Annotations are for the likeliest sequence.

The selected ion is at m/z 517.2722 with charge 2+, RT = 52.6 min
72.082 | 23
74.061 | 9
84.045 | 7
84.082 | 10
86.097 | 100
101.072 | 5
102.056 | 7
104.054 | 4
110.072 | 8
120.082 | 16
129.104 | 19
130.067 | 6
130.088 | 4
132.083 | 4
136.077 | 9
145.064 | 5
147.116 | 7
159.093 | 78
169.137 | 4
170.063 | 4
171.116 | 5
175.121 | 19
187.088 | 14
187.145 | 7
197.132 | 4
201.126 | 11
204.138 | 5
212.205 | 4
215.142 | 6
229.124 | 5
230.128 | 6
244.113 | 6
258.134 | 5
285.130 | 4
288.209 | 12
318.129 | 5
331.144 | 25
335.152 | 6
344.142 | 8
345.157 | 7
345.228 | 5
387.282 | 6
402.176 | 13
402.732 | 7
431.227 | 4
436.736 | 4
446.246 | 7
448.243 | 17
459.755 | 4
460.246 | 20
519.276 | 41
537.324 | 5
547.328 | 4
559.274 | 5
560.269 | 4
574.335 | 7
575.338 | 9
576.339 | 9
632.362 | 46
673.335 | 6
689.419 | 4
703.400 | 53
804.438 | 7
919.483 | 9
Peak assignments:
immonium L/I	86.097
immonium W	159.093
y_6	703.400
y_5	632.362
y_4	519.276
b_3	331.144
y_1	175.121
y_3	448.243
b_4	402.176
GW internal	244.113
y_2	335.152
b_2	145.064
y_2-NH3	318.129
y_7-NH3++	436.736
Proposed peptide: SGWALALC[Carbamidomethyl]R
Conf.: 99%
Close rivals: none found
Bond coverage: 7 of 8
Protein match: Aladin (AAAS, Q9NRG9)
Residues: 111-119
Organism: Homo sapiens
Termini: one end was not made by the enzyme
Stretches of unproven order: S1-G2

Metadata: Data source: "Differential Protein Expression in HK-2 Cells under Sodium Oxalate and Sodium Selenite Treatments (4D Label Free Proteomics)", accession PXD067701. The sample derives from Homo sapiens. Protease: trypsin. The instrument in this experiment was Q Exactive; ions were fragmented by HCD.